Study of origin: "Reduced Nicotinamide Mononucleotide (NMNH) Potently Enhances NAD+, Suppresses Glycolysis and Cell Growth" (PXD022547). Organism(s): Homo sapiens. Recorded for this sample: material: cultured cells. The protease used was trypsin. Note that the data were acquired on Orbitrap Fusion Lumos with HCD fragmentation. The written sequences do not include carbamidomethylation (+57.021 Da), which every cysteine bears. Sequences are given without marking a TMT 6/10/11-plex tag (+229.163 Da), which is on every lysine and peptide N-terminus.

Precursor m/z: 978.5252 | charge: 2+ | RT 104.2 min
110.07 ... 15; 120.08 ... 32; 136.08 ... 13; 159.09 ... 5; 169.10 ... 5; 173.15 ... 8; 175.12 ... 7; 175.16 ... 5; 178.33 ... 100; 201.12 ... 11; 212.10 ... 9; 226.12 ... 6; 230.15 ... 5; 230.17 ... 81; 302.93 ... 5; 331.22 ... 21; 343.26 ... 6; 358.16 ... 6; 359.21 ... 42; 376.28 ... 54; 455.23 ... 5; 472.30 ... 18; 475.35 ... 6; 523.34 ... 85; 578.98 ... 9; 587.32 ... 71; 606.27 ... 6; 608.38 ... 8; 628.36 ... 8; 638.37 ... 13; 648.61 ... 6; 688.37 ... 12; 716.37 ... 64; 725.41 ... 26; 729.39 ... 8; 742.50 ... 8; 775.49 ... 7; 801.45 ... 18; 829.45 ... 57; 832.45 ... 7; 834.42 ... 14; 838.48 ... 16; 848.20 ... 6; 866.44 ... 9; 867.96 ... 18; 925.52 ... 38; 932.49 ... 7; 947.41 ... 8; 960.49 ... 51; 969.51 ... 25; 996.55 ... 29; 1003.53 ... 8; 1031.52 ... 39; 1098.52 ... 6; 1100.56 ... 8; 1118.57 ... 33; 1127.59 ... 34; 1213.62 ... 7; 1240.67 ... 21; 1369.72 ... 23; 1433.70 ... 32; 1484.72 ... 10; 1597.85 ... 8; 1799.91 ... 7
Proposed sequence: ELDELMASLSDFK
Assignment confidence: firm
Modifications: only the fixed ones
Elemental formula: C81[13C]8H144N16[15N]2O28S
Calculated monoisotopic mass: 1955.0327 Da
Mass error: +1.6 ppm
Intensity explained: 74%
Cleavages seen: 12 of 12
From protein: Paxillin (PXN, P49023)
Protein positions: 265-277
Taxon: Homo sapiens
Measured neutral mass: 1955.036 Da
Order not fixed by the main ion series: none
Peak labels:
110.07 ... 15 [n/a]; 120.08 ... 32 [imm. F]; 136.08 ... 13 [n/a]; 159.09 ... 5 [n/a]; 169.10 ... 5 [n/a]; 173.15 ... 8 [n/a]; 175.12 ... 7 [n/a]; 175.16 ... 5 [n/a]; 178.33 ... 100 [n/a]; 201.12 ... 11 [SL internal]; 212.10 ... 9 [n/a]; 226.12 ... 6 [n/a]; 230.15 ... 5 [n/a]; 230.17 ... 81 [whole tag]; 302.93 ... 5 [n/a]; 331.22 ... 21 [a1]; 343.26 ... 6 [n/a]; 358.16 ... 6 [LDE internal]; 359.21 ... 42 [b1]; 376.28 ... 54 [y1]; 455.23 ... 5 [n/a]; 472.30 ... 18 [b2]; 475.35 ... 6 [n/a]; 523.34 ... 85 [y2]; 578.98 ... 9 [n/a]; 587.32 ... 71 [b3]; 606.27 ... 6 [n/a]; 608.38 ... 8 [n/a]; 628.36 ... 8 [n/a]; 638.37 ... 13 [y3]; 648.61 ... 6 [n/a]; 688.37 ... 12 [a4]; 716.37 ... 64 [b4]; 725.41 ... 26 [y4]; 729.39 ... 8 [n/a]; 742.50 ... 8 [n/a]; 775.49 ... 7 [n/a]; 801.45 ... 18 [a5]; 829.45 ... 57 [b5]; 832.45 ... 7 [n/a]; 834.42 ... 14 [n/a]; 838.48 ... 16 [y5]; 848.20 ... 6 [n/a]; 866.44 ... 9 [n/a]; 867.96 ... 18 [n/a]; 925.52 ... 38 [y6]; 932.49 ... 7 [a6]; 947.41 ... 8 [n/a]; 960.49 ... 51 [b6]; 969.51 ... 25 [precursor-18^2]; 996.55 ... 29 [y7]; 1003.53 ... 8 [a7]; 1031.52 ... 39 [b7]; 1098.52 ... 6 [n/a]; 1100.56 ... 8 [b8-18]; 1118.57 ... 33 [b8]; 1127.59 ... 34 [y8]; 1213.62 ... 7 [b9-18]; 1240.67 ... 21 [y9]; 1369.72 ... 23 [y10]; 1433.70 ... 32 [b11]; 1484.72 ... 10 [n/a]; 1597.85 ... 8 [y12]; 1799.91 ... 7 [n/a]